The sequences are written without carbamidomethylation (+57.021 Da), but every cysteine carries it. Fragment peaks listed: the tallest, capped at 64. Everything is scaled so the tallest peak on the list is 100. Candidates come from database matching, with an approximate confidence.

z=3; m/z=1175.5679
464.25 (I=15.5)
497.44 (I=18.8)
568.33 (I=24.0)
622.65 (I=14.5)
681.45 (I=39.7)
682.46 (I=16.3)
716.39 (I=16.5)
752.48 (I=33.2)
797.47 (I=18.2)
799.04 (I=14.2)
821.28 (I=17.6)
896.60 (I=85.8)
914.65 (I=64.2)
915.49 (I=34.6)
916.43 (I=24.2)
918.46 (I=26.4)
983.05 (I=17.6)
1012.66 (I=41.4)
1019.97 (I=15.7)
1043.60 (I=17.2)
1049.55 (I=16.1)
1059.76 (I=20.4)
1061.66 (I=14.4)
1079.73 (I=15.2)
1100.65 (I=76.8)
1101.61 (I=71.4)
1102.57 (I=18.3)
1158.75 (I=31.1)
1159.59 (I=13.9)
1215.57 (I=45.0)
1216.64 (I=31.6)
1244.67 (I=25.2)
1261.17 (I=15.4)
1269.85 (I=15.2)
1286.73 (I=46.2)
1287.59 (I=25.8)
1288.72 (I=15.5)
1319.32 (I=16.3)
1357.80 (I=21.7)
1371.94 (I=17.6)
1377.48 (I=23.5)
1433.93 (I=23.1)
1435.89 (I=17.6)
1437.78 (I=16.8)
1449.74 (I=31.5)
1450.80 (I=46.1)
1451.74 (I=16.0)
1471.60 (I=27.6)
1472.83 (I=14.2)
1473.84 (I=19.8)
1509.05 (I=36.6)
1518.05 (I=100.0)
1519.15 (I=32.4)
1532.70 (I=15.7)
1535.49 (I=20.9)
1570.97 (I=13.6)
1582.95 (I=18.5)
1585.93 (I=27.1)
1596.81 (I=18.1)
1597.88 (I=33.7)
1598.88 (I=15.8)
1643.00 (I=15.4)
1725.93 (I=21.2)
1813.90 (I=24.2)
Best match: AAGYEPGKDVALALDVAASEFYADGKYNFEGSAK
Certainty: probable, 90%
Modifications: none; Chemical formula: C159H234N38O53; Explained intensity: 30%; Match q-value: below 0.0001; Taxon: Cutibacterium granulosum
Fragment ions: {"a5": 464.25, "b13++": 622.65, "y7": 752.48, "y14++": 799.04, "y9": 1043.60, "b11": 1059.76, "y10": 1100.65, "y11": 1215.57, "y11 iso1": 1216.64, "y12": 1286.73, "y12 iso1": 1287.59, "y13": 1449.74, "b29++": 1518.05, "b16": 1570.97, "y14": 1596.81, "y15": 1725.93}

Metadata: Species of origin: Cutibacterium granulosum DSM 20700. Peptides were generated by digestion with trypsin. The mass spectrometer used was Orbitrap Fusion Lumos, with CID as the fragmentation method. Low-resolution MS/MS; allow 0.5 m/z on fragment masses.